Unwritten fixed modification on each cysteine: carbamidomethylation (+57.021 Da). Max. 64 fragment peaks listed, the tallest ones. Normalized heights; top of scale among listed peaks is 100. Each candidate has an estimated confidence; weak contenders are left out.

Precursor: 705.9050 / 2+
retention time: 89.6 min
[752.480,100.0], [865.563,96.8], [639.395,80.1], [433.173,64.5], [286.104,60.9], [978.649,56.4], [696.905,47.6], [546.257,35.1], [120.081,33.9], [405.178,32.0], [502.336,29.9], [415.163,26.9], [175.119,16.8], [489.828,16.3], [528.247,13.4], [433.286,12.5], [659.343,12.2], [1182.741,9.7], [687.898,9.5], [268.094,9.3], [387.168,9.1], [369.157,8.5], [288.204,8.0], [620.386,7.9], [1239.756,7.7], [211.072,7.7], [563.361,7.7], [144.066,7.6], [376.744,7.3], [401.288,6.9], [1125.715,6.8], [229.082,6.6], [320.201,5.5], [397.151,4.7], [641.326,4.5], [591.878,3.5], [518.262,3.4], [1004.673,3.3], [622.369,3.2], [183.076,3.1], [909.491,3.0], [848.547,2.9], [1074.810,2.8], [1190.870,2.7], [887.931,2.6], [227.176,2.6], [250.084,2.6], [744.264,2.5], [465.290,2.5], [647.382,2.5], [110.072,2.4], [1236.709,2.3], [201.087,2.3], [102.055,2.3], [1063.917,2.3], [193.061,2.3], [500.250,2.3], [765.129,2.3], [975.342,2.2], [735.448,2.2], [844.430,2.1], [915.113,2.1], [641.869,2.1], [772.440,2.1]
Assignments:
102.055 → E immonium
110.072 → H immonium
120.081 → F immonium
144.066 → a(1)
175.119 → y(1)
201.087 → a(2)
211.072 → b(2)-H2O
227.176 → int. LL
229.082 → b(2)
268.094 → b(3)-H2O
286.104 → b(3)
288.204 → y(2)
376.744 → y(6)^2
401.288 → y(3)
405.178 → a(4)
415.163 → b(4)-H2O
433.173 → b(4)
433.286 → y(7)^2
489.828 → y(8)^2
502.336 → y(4)
518.262 → a(5)
528.247 → b(5)-H2O
546.257 → b(5)
563.361 → y(9)^2
591.878 → y(10)^2
620.386 → y(11)^2
622.369 → y(5)-NH3
639.395 → y(5)
641.326 → b(6)-H2O
659.343 → b(6)
696.905 → precursor-H2O^2
735.448 → y(6)-NH3
752.480 → y(6)
865.563 → y(7)
909.491 → b(8)
978.649 → y(8)
1125.715 → y(9)
1182.741 → y(10)
1236.709 → b(11)
1239.756 → y(11)
Peptide candidates:
1. (ac)-EGGFLLLHTLLR | 0.90
PTMs: acetylation on the N-terminus; Molecular formula: C66H107N17O17; Precursor mass error: -5.4 ppm; Protein's organism: Homo sapiens; Neutral mass: 1409.795 Da; Residues whose order the peaks leave open: none

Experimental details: Derived from Homo sapiens. The peptides result from digestion with trypsin. Spectra were acquired by HCD fragmentation.